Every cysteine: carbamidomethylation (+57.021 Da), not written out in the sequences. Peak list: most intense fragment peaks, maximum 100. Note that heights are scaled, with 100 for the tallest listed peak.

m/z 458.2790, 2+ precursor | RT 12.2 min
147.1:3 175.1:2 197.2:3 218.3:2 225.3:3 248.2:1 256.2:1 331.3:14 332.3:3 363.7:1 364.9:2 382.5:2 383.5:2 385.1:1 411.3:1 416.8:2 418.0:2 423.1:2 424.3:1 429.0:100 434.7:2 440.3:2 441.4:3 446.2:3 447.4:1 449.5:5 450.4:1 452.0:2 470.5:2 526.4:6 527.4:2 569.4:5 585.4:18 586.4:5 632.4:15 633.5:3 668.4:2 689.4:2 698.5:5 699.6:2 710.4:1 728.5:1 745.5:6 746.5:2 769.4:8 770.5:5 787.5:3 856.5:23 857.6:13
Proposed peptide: GLISVDLAK - 0.45; GLLSVDLAK - 0.45
Assignments for the leading candidate:
y1 147.1
y3 331.3
y4 446.2
y6 632.4
y7 745.5
b6 585.4
b7 698.5
b8 769.4
prec-18(2+) 449.5
b6 iso1 586.4
y6 iso1 633.5
b7 iso1 699.6
y7 iso1 746.5
b8 iso1 770.5

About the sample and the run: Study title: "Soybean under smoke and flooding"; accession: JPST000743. Experimental condition: organism: Glycine max. Proteins were digested with trypsin. MS used: LTQ Orbitrap. MS2 resolution: low (0.5 m/z tolerance).